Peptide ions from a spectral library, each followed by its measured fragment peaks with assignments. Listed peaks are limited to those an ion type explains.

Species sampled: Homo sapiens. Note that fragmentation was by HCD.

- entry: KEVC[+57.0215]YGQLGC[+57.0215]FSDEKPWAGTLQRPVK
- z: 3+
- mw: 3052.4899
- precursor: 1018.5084
{129.10, 51%}(y1-H2O) {147.11, 5%}(y1)
{240.13, 27%}(b2-H2O) {256.15, 5%}(internal PW-CO)
{258.15, 7%}(b2) {260.11, 5%}(internal VC[+57.0215])
{284.14, 7%}(internal PW) {339.20, 6%}(b3-H2O)
{343.23, 6%}(y3) {357.21, 14%}(b3)
{499.34, 5%}(y4) {517.24, 7%}(b4)
{626.86, 15%}(y11^2) {690.91, 8%}(y12^2)
{737.33, 5%}(b6) {740.48, 6%}(y6)
{865.39, 7%}(b7) {898.55, 28%}(y8)
{949.93, 5%}(b16^2) {969.58, 19%}(y9)
{978.47, 17%}(b8) {1035.48, 5%}(b9)
{1038.52, 6%}(y18^2) {1095.07, 15%}(y19^2)
{1155.66, 15%}(y10) {1187.60, 10%}(y21^2)
{1195.52, 7%}(b10) {1196.53, 7%}(b10+i)
{1235.69, 8%}(y11-NH3) {1252.72, 100%}(y11)
{1269.14, 7%}(y22^2) {1342.59, 6%}(b11)
{1349.15, 11%}(y23^2) {1380.81, 5%}(y12)
{1389.67, 6%}(y24-H2O^2) {1398.69, 10%}(y24^2)
{1429.63, 5%}(b12) {1509.86, 9%}(y13)
{1544.64, 8%}(b13) {1673.69, 11%}(b14)
Confidence: secure, 99%

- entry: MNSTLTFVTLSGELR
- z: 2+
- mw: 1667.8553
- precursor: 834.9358
{104.05, 39%}(Imm-M) {120.08, 40%}(Imm-F)
{158.09, 4%}(y1-NH3) {175.12, 41%}(y1)
{187.14, 5%}(internal TL-CO) {197.13, 11%}(internal TL-H2O)
{201.12, 5%}(internal VT) {202.08, 9%}(internal NS)
{215.14, 14%}(internal TL) {221.13, 5%}(internal TF-CO)
{229.07, 12%}(b2-NH3) {246.09, 40%}(b2)
{249.12, 5%}(internal TF) {288.20, 21%}(y2)
{315.11, 12%}(b3-H2O) {316.10, 4%}(b3-NH3)
{333.12, 10%}(b3) {416.16, 24%}(b4-H2O)
{474.27, 14%}(y4) {561.30, 25%}(y5)
{674.38, 19%}(y6) {775.43, 68%}(y7)
{874.50, 70%}(y8) {1021.57, 72%}(y9)
{1104.61, 4%}(y10-H2O) {1122.62, 100%}(y10)
{1235.70, 34%}(y11) {1336.74, 17%}(y12)
{1423.79, 20%}(y13)
Confidence: secure, 99%

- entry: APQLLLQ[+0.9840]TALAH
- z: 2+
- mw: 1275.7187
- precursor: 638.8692
{110.07, 30%}(Imm-H) {141.10, 29%}(a2)
{156.08, 100%}(y1) {169.10, 31%}(b2)
{227.11, 65%}(y2) {297.16, 36%}(b3)
{339.20, 58%}(internal PQL) {340.20, 12%}(y3)
{410.24, 58%}(b4) {411.24, 13%}(y4)
{415.22, 9%}(internal LQ[+0.9840]TA) {452.29, 16%}(internal PQLL)
{495.33, 15%}(a5) {512.29, 12%}(y5)
{523.32, 13%}(b5) {545.82, 10%}(y10-H2O^2)
{603.35, 45%}(y11^2) {641.33, 40%}(y6)
{754.41, 69%}(y7) {867.49, 82%}(y8)
{1108.64, 12%}(y10)
Confidence: secure, 99%